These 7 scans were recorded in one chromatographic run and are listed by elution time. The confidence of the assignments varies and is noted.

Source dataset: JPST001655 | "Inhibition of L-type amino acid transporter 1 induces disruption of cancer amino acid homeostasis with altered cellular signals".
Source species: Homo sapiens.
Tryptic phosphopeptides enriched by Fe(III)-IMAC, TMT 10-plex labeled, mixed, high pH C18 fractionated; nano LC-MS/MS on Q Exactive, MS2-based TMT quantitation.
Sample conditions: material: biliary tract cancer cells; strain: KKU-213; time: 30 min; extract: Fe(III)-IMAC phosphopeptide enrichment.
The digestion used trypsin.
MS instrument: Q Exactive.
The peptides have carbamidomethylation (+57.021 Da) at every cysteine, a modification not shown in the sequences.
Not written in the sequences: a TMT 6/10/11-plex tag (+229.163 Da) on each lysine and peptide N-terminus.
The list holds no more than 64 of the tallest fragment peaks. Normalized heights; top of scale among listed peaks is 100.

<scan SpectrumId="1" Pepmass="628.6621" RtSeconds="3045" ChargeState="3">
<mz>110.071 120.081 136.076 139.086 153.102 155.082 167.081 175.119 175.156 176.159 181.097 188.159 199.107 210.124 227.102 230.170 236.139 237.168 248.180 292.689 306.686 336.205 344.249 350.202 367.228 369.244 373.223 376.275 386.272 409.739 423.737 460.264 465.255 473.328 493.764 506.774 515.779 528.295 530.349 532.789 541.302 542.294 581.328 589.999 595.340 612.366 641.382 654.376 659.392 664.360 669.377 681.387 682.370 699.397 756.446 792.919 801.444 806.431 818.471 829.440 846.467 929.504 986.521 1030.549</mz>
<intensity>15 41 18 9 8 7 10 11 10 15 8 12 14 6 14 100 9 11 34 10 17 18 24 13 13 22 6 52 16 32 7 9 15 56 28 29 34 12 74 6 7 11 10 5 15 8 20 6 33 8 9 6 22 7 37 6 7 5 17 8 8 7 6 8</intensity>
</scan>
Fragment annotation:
- y1 +K, 376.275
- y2 +P, 473.328
- y2(2+), 237.168
- y3 +G, 530.349
- y4 +E, 659.392
- y5 +P, 756.446
- b1 +R, 386.272
- b3 +PE, 612.366
- b3(2+), 306.686
- b4 +S, 699.397
- b4(2+), 350.202
- b5 +F, 846.467
- b5(2+), 423.737
- y4-H2O, 641.382
- b3-NH3, 595.340
- b4-H2O, 681.387
- b4-NH3, 682.370
- b5-NH3, 829.440
- b6-H3PO4, 929.504
- b6-H3PO4(2+), 465.255
- b7-H3PO4, 1030.549
- b7-H3PO4(2+), 515.779
- a5, 818.471
- GP internal, 155.082
- TP-H2O internal, 181.097
- TP internal, 199.107
- PE internal, 227.102
- Imm-F, 120.081
- cleaved tag, 230.170
Call: RPESFT[+79.9663]TPEGPK
Estimated probability: 0.90
Competing matches: RPESFTT[+79.9663]PEGPK, 0.10
The peaks do not settle the modification site.
Explained intensity: 60%; Taxon: Homo sapiens

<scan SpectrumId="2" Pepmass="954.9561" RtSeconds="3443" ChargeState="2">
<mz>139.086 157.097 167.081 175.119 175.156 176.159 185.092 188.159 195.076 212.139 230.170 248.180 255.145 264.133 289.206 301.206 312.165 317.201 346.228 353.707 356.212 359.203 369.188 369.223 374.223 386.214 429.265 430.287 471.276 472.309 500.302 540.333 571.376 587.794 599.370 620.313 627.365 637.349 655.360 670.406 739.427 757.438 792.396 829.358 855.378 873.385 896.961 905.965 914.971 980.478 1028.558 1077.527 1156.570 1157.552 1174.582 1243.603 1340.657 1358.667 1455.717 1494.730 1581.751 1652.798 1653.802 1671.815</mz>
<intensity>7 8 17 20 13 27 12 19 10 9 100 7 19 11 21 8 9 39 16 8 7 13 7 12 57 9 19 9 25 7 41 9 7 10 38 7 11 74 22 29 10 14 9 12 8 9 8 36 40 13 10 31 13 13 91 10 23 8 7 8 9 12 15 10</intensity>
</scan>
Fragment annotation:
- y1 +R, 175.119
- y4 +GGP, 386.214
- y6 +SF, 620.313
- y8 +AT, 792.396
- y10 +ST, 980.478
- y11 +P, 1077.527
- y12 +P, 1174.582
- y12(2+), 587.794
- b1 +S, 317.201
- b2 +G, 374.223
- b3 +P, 471.276
- y2-NH3, 255.145
- y3-NH3, 312.165
- y4-NH3, 369.188
- y12-H2O, 1156.570
- y12-NH3, 1157.552
- y13-H3PO4, 1243.603
- y14-H3PO4, 1340.657
- y16-H3PO4, 1494.730
- b2-H2O, 356.212
- b5-H3PO4, 637.349
- a1, 289.206
- a2, 346.228
- prec-H3PO4(2+), 905.965
- PS-CO internal, 157.097
- PS-H2O internal, 167.081
- PS internal, 185.092
- cleaved tag, 230.170
Call: SGPPS[+79.9663]PPSTATSFGGPR
Estimated probability: 0.99
Explained intensity: 58%; Taxon: Homo sapiens

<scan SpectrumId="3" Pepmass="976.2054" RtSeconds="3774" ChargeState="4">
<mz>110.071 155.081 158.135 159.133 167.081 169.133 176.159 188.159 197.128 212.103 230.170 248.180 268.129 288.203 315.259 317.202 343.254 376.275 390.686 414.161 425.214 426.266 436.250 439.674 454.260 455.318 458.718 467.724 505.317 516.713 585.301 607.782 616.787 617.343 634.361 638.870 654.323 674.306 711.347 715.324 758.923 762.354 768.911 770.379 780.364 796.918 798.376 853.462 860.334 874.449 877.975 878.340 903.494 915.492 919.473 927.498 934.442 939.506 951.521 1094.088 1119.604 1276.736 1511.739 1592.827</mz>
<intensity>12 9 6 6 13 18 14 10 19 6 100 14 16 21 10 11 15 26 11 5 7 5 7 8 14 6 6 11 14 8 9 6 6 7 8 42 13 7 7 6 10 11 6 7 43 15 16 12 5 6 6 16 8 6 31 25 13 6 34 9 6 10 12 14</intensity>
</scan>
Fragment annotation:
- y1 +K, 376.275
- y2 +E, 505.317
- y3 +E, 634.361
- y6 +PGM, 919.473
- y7 +K, 1276.736
- y7(2+), 638.870
- y11, 1592.827
- y11(2+), 796.918
- y12(2+) +I, 853.462
- y14(2+) +PV, 951.521
- y17(2+) +PST, 1094.088
- b1 +S, 317.202
- b2 +H, 454.260
- b3 +M, 585.301
- b2-H2O, 436.250
- b4-H3PO4, 654.323
- b5-H3PO4, 711.347
- b6-H3PO4, 878.340
- b6-H3PO4(2+), 439.674
- b8-H3PO4(2+), 516.713
- a2, 426.266
- GPG internal, 212.103
- GSDK internal, 617.343
- Imm-H, 110.071
- cleaved tag, 230.170
Call: SHMS[+79.9663]GS[+79.9663]PGPGGSNTAPSTPVIGGSDKPGMEEK picked at isotope +1
Estimated probability: 0.90
Explained intensity: 50%; Taxon: Homo sapiens

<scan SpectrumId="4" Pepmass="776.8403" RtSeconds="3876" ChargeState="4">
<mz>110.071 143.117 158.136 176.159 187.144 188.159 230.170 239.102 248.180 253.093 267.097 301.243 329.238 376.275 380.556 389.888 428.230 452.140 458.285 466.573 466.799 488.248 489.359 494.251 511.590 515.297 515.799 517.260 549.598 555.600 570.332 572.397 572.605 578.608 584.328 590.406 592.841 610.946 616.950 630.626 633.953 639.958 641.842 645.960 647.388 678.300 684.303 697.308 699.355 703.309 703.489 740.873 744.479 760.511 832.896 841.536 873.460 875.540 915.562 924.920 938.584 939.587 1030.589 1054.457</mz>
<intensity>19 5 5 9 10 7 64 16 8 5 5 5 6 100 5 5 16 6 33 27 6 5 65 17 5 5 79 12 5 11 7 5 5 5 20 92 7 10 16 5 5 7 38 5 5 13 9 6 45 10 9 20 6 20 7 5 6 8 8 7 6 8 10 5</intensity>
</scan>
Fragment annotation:
- y1 +K, 376.275
- y2 +L, 489.359
- y3 +T, 590.406
- y4 +L, 703.489
- y5 +G, 760.511
- y6 +D, 875.540
- b1 +V, 329.238
- b5, 915.562
- b5(2+), 458.285
- b6 +D, 1030.589
- b6(2+), 515.799
- b7(2+) +H, 584.328
- b7(3+), 389.888
- b8(2+) +D, 641.842
- b8(3+), 428.230
- b9(2+) +D, 699.355
- b9(3+), 466.573
- y3-H2O, 572.397
- b10-H3PO4(2+), 740.873
- a1, 301.243
- DH internal, 253.093
- Imm-H, 110.071
- cleaved tag, 230.170
Call: VKGGDDHDDT[+79.9663]S[+79.9663]DS[+79.9663]DSDGLTLK
Estimated probability: 0.35
Competing matches: VKGGDDHDDT[+79.9663]SDS[+79.9663]DS[+79.9663]DGLTLK, 0.35; VKGGDDHDDT[+79.9663]S[+79.9663]DSDS[+79.9663]DGLTLK, 0.25; VKGGDDHDDTS[+79.9663]DS[+79.9663]DS[+79.9663]DGLTLK, 0.05
The peaks do not settle the modification site.
Taxon: Homo sapiens

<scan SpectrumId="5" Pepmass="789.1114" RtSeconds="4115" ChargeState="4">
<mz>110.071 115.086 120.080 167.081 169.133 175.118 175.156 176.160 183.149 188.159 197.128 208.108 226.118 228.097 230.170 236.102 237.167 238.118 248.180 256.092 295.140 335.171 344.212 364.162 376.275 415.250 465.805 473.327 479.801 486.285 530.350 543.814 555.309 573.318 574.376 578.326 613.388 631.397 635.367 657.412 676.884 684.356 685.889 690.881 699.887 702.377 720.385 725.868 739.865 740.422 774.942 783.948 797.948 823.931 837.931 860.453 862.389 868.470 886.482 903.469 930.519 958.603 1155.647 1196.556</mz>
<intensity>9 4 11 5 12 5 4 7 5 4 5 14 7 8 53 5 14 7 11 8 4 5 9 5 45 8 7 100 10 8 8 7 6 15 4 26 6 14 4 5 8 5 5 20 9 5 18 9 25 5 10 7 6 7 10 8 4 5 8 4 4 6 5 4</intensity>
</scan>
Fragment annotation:
- y1 +K, 376.275
- y2 +P, 473.327
- y2(2+), 237.167
- y3 +T, 574.376
- y4 +G, 631.397
- b1 +N, 344.212
- b2 +A, 415.250
- b3 +A, 486.285
- b4 +S, 573.318
- b5 +F, 720.385
- b7 +PL, 930.519
- b8(2+) +R, 543.814
- b11(2+) +S[+79.9663]PQ, 739.865
- b13(2+) +PV, 837.931
- y4-H2O, 613.388
- y7-H3PO4, 886.482
- b4-H2O, 555.309
- b5-H2O, 702.377
- b9-H3PO4, 1155.647
- b9-H3PO4(2+), 578.326
- b11-H3PO4(2+), 690.881
- PV-CO internal, 169.133
- PV internal, 197.128
- PQ internal, 226.118
- Imm-F, 120.080
- cleaved tag, 230.170
Call: NAASFPLRS[+79.9663]PQPVCS[+79.9663]PAGS[+79.9663]EGTPK
Estimated probability: 0.95
Explained intensity: 64%; Taxon: Homo sapiens

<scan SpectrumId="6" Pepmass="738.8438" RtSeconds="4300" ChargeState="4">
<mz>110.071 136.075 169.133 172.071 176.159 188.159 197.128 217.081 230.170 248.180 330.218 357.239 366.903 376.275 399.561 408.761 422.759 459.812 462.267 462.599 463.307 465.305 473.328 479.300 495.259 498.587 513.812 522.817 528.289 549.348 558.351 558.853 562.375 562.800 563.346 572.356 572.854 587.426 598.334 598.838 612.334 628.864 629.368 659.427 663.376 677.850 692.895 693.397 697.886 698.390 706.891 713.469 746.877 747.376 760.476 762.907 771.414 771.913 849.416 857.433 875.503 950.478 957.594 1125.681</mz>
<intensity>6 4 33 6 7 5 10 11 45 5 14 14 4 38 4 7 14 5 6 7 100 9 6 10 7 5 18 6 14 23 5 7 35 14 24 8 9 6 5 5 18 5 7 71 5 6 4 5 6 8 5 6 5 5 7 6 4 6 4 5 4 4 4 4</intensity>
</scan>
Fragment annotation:
- y1 +K, 376.275
- y2 +S, 463.307
- y3 +V, 562.375
- y4 +P, 659.427
- y4(2+), 330.218
- y5 +T, 760.476
- y6 +D, 875.503
- b1 +K, 587.426
- b5(2+), 528.289
- b3-H3PO4, 713.469
- b3-H3PO4(2+), 357.239
- b4-H3PO4(2+), 422.759
- b5-H3PO4, 957.594
- b5-H3PO4(2+), 479.300
- b6-H3PO4(2+), 562.800
- b7-H3PO4(2+), 612.334
- b8-H3PO4(2+), 677.850
- PV-CO internal, 169.133
- GN internal, 172.071
- PV internal, 197.128
- DT internal, 217.081
- cleaved tag, 230.170
Call: KGS[+79.9663]MIS[+79.9663]VMSS[+79.9663]EGNADTPVSK
Estimated probability: 0.50
Competing matches: KGS[+79.9663]MIS[+79.9663]VMS[+79.9663]SEGNADTPVSK, 0.45
The peaks do not settle the modification site.
Taxon: Homo sapiens

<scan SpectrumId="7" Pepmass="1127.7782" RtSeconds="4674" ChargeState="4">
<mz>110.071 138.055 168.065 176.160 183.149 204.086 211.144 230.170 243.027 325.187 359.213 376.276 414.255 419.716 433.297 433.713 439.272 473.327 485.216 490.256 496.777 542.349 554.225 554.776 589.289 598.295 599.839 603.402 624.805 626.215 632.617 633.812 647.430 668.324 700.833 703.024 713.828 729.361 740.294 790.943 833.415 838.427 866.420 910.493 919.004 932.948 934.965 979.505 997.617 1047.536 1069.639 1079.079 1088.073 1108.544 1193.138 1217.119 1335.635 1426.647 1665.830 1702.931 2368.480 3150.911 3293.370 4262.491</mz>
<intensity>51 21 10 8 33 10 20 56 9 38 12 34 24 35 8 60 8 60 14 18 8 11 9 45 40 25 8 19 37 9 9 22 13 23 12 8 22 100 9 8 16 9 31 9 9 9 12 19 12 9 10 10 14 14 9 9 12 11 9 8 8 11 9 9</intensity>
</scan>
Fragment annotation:
- y1 +K, 376.276
- y2 +P, 473.327
- y6(2+), 496.777
- b1 +E, 359.213
- b5, 729.361
- b6 +H, 866.420
- b6(2+), 433.713
- b7 +L, 979.505
- b7(2+), 490.256
- b8 +E, 1108.544
- b8(2+), 554.776
- b9(2+) +S, 598.295
- b10(2+) +A, 633.812
- b11 +C, 1426.647
- b11(2+), 713.828
- b15(2+), 932.948
- y3-H3PO4, 542.349
- b9-H2O(2+), 589.289
- b10-H2O(2+), 624.805
- a6, 838.427
- PL-CO internal, 183.149
- PL internal, 211.144
- Imm-H, 110.071
- cleaved tag, 230.170
Call: EGPTDHLESACPLN[+0.9840]LPLQNNHT[+79.9663]AADM[+15.9949]YLSPVRS[+79.9663]PK
Estimated probability: 0.45
Competing matches: EGPTDHLESACPLNLPLQNNHTAADM[+15.9949]YLS[+79.9663]PVRS[+79.9663]PK picked at isotope +1, 0.15; EGPTDHLESACPLNLPLQNNHTAADM[+15.9949]Y[+79.9663]LSPVRS[+79.9663]PK picked at isotope +1, 0.10; EGPTDHLESACPLNLPLQNN[+0.9840]HT[+79.9663]AADM[+15.9949]YLSPVRS[+79.9663]PK, 0.10; none of these, 0.20